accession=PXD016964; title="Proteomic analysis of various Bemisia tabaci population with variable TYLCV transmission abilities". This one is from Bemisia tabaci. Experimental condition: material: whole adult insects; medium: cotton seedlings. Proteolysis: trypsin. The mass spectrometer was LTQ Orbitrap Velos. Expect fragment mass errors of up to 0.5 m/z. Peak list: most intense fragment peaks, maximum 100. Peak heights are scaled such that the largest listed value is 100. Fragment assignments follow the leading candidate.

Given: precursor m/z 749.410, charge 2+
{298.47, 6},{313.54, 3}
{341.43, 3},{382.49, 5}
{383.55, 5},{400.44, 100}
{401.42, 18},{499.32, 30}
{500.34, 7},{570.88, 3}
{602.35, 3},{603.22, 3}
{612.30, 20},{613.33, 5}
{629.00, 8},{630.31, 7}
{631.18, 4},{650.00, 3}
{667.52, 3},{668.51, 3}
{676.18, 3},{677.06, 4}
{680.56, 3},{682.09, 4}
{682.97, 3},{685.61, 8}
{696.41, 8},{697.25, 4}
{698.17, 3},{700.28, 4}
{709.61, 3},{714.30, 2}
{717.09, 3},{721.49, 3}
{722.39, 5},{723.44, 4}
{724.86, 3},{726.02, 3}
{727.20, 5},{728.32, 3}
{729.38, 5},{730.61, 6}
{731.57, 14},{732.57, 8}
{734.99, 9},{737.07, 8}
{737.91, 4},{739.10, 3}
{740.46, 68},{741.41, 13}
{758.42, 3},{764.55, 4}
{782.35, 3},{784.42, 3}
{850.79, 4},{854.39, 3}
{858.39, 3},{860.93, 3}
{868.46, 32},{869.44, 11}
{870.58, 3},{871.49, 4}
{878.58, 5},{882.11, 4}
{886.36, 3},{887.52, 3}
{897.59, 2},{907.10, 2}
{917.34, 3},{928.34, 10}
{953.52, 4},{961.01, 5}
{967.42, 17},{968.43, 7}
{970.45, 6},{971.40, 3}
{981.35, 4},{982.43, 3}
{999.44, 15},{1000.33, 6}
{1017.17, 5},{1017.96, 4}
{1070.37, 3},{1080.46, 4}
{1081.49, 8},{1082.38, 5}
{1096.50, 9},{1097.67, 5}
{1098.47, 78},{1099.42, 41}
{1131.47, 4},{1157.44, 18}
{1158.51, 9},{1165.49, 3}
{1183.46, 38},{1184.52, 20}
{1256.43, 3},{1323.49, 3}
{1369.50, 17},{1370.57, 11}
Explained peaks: 400.44 [y3] | 1098.47 [b9] | 1099.42 [b9 M+1] | 1183.46 [y10] | 868.46 [y7] | 499.32 [y4] | 612.30 [y5 or b5-H2O] | 1184.52 [y10 M+1] | 401.42 [y3 M+1] | 967.42 [y8] | 1369.50 [y11] | 999.44 [b8] | 1370.57 [y11 M+1] | 1096.50 [y9] | 685.61 [y11(2+)] | 1081.49 [b9-NH3] | 500.34 [y4 M+1] | 630.31 [b5] | 968.43 [y8 M+1] | 1000.33 [b8 M+1] | 1082.38 [b9-NH3 M+1] | 1097.67 [y9 M+1] | 1080.46 [b9-H2O] | 981.35 [b8-H2O] | 631.18 [b5 M+1] | 1165.49 [y10-H2O] | 1323.49 [b11] | 886.36 [b7] | 758.42 [b6]
Peptide call: KWSEVQQLVPQR - almost certain, 99%
Mods: none; Calculated mass: 1496.8100 Da; Intensity explained: 57%; Bond coverage: 10 of 11; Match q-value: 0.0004; Protein match: Alpha-actinin, sarcomeric (BEMITA_LOCUS5431, A0A9P0A885); Protein's organism: Bemisia tabaci; Order taken from the database: P10-Q11